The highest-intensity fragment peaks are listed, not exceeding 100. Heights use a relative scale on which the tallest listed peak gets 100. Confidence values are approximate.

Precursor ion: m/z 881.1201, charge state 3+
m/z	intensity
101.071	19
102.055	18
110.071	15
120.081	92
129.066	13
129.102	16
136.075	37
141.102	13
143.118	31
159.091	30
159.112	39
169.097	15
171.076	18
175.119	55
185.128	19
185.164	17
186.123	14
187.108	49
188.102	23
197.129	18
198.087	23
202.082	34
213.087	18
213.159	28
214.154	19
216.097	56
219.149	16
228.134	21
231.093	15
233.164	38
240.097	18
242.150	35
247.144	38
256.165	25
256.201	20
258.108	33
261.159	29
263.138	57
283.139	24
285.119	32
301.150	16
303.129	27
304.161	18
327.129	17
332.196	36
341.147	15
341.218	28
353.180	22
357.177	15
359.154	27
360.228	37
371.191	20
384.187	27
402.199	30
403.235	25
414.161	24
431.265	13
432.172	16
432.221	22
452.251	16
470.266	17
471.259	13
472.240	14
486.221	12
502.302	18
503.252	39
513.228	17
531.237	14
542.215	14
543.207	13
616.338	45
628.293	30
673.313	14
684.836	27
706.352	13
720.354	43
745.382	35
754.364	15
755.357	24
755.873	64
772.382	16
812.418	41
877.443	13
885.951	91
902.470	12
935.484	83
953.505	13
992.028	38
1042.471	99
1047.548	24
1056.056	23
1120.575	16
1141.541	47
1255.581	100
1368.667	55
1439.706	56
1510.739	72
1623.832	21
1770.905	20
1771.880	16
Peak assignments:
m/z 175.119: y1
m/z 304.161: y2
m/z 432.221: y3
m/z 503.252: y4
m/z 616.338: y5
m/z 745.382: y6
m/z 1042.471: y8
m/z 1141.541: y9
m/z 1255.581: y10
m/z 628.293: y10^2+
m/z 1368.667: y11
m/z 684.836: y11^2+
m/z 1439.706: y12
m/z 720.354: y12^2+
m/z 1510.739: y13
m/z 755.873: y13^2+
m/z 1623.832: y14
m/z 812.418: y14^2+
m/z 1770.905: y15
m/z 885.951: y15^2+
m/z 935.484: y16^2+
m/z 992.028: y17^2+
m/z 1056.056: y18^2+
m/z 1120.575: y19^2+
m/z 187.108: b2
m/z 301.150: b3
m/z 402.199: b4
m/z 531.237: b5
m/z 772.382: b7
m/z 877.443: y15-NH3^2+
m/z 1047.548: y18-NH3^2+
m/z 169.097: b2-H2O
m/z 283.139: b3-H2O
m/z 384.187: b4-H2O
m/z 513.228: b5-H2O
m/z 755.357: b7-NH3
m/z 159.112: a2
m/z 185.128: int. IA
m/z 185.164: int. LV-CO
m/z 188.102: int. NT-CO
m/z 198.087: int. NT-H2O
m/z 202.082: int. SN
m/z 213.159: int. LV
m/z 214.154: int. QL-CO
m/z 216.097: int. NT
m/z 219.149: int. VF-CO
m/z 228.134: int. LN
m/z 233.164: int. FI-CO
m/z 240.097: int. EQ-H2O
m/z 242.150: int. QL
m/z 247.144: int. VF
m/z 256.165: int. IAA
m/z 258.108: int. EQ
m/z 261.159: int. FI
m/z 285.119: int. SNT-H2O
m/z 303.129: int. SNT
m/z 332.196: int. FIA
m/z 341.147: int. TEQ-H2O
m/z 341.218: int. QLV
m/z 353.180: int. EQL-H2O
m/z 359.154: int. TEQ
m/z 360.228: int. LVF
m/z 371.191: int. EQL
m/z 403.235: int. FIAA
m/z 431.265: int. VFIA
m/z 432.172: int. SNTE
m/z 472.240: int. TEQL
m/z 101.071: imm. Q
m/z 102.055: imm. E
m/z 110.071: imm. H
m/z 120.081: imm. F
Proposed peptides: {"VSNTEQLVFIAALNVC[Carbamidomethyl]HELAQER": 0.99}
Modifications: carbamidomethylation on C16; Formula: C114H185N33O37S; Theoretical neutral mass: 2640.3330 Da; Error: +2.1 ppm; Matched intensity: 81%; Bonds covered: 20 of 22; Measured neutral mass: 2640.338 Da; Residues the ladder does not order: V1-S2, C16-H17

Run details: Enzymatic digestion was performed using trypsin. The instrument in this experiment was Q Exactive HF; ions were fragmented by HCD.